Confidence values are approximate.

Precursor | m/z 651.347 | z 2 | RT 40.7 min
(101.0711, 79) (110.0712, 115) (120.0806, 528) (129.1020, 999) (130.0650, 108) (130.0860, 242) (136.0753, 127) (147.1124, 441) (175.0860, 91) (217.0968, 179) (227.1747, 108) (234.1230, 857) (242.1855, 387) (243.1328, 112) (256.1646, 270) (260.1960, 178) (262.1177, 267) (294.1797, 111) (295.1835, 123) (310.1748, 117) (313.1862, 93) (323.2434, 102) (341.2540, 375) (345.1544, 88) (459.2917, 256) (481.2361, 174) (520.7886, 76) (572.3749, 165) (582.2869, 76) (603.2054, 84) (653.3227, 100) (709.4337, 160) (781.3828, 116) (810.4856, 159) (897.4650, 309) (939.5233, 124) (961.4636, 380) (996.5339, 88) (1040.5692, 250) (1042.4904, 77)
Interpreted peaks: immonium Q = 101.07, immonium H = 110.07, immonium F = 120.08, y1-H2O+ = 129.10, y1-NH3+ = 130.09, y1+ = 147.11, a2+ = 234.12, y2-H2O+ = 242.19, y2+ = 260.20, b2+ = 262.12, internal LAQ = 313.19, b3-H2O+ = 345.15, y4+ = 459.29, internal ETHL = 481.24, y9++ = 520.79, y5+ = 572.37, y6+ = 709.43, y7+ = 810.49, y8+ = 939.52, y9+ = 1040.57, b9+ = 1042.49
Peptide matches:
#1 NFTETHLAQIK [99%]
PTMs: none
Elemental formula: C58H92N16O18
Calculated mass: 1300.6776 Da
Share of listed intensity explained: 66%
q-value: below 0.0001
Protein match: Double parked, isoform A (dup, Q7JVY2)
Protein's organism: Drosophila melanogaster

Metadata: The sample analysed here came from Drosophila melanogaster. Peptides were produced with trypsin as the protease. Spectra from Q Exactive, fragmentation method HCD.